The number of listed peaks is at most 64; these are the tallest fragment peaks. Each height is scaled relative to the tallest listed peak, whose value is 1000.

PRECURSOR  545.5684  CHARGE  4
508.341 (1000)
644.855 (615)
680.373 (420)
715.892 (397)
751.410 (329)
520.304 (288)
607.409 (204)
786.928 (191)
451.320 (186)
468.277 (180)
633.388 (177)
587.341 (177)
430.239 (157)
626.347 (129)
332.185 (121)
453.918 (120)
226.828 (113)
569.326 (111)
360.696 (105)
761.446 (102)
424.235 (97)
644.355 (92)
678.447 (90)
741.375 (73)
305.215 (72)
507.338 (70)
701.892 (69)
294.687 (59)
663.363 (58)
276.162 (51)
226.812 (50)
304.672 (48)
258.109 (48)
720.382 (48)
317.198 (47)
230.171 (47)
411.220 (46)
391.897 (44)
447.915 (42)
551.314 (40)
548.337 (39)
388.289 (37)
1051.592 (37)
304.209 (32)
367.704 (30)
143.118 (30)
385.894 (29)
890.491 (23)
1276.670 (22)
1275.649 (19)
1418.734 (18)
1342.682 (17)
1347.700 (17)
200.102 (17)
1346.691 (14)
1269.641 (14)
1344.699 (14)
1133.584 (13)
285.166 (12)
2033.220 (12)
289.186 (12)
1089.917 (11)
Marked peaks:
y1: 451.320
y2: 508.341
y3: 607.409
y3²⁺: 304.209
y4: 678.447
b1: 468.277
b2: 569.326
b3: 626.347
b4: 741.375
b5²⁺: 587.341
b6²⁺: 644.855
b7²⁺: 680.373
b8²⁺: 715.892
b9²⁺: 751.410
b10²⁺: 786.928
b2-H2O: 551.314
DAA internal: 258.109
N[Deamidated]K[TMTpro] internal: 548.337
N[Deamidated]K[TMTpro]D internal: 663.363
GN[Deamidated]K[TMTpro]D internal: 720.382
whole tag: 305.215
Potential peptides:
#1 [TMTpro]-YTGN[Deamidated]K[TMTpro]DAAAAVGK[TMTpro]: secure
PTMs: a TMTpro tag on the N-terminus, deamidation on N4, a TMTpro tag on K5 and a TMTpro tag on K13
Theoretical neutral mass: 2178.2466 Da
Bonds covered: 12 of 12
Precursor neutral mass: 2178.244 Da
Order taken from the database: none

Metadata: The digesting enzyme was trypsin. MS/MS acquired on Orbitrap Fusion Lumos.